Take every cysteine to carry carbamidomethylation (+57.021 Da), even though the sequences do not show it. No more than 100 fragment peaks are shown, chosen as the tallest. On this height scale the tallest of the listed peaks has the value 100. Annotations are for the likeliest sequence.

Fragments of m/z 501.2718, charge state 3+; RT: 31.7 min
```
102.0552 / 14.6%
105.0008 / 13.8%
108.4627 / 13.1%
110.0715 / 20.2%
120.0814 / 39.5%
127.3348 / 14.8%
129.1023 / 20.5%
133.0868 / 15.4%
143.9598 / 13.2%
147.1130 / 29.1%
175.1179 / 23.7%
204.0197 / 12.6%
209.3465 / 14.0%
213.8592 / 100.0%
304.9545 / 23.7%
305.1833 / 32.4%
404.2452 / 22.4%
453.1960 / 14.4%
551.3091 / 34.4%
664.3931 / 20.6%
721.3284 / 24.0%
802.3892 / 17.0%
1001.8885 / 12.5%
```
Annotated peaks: a1 at 102.0552, imm. H at 110.0715, imm. F at 120.0814, y1-H2O at 129.1023, y1 at 147.1130, y3 at 305.1833, y4 at 404.2452, y5 at 551.3091, y6 at 664.3931, b8-H2O at 721.3284
Peptide: ETVAHGGSVLFVGTK
Probability correct: 90%
Not ruled out: none
Mods: none
Elemental formula: C67H108N18O21
Calculated monoisotopic mass: 1500.7936 Da
Explained intensity: 47%
Bond coverage: 5 of 14
Taxon: Mycobacterium tuberculosis
Observed mass: 1500.794 Da
Order not fixed by the main ion series: E1-V9, G13-T14

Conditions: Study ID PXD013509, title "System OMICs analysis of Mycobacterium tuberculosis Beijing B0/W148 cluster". Taxon: Mycobacterium tuberculosis. Cells grown statically in Middlebrook 7H9 with OADC, bead-beating lysis, SDS/DTT, 1D SDS-PAGE, in-gel trypsin digestion (fractionated or total load), C18 cleanup; nano-LC C18 with Q Exactive HF, data-dependent top-25 HCD. Sample details: material: cells; medium: Middlebrook 7H9 with OADC; extract: whole-cell lysate, in-gel trypsin digest. The peptides result from digestion with trypsin.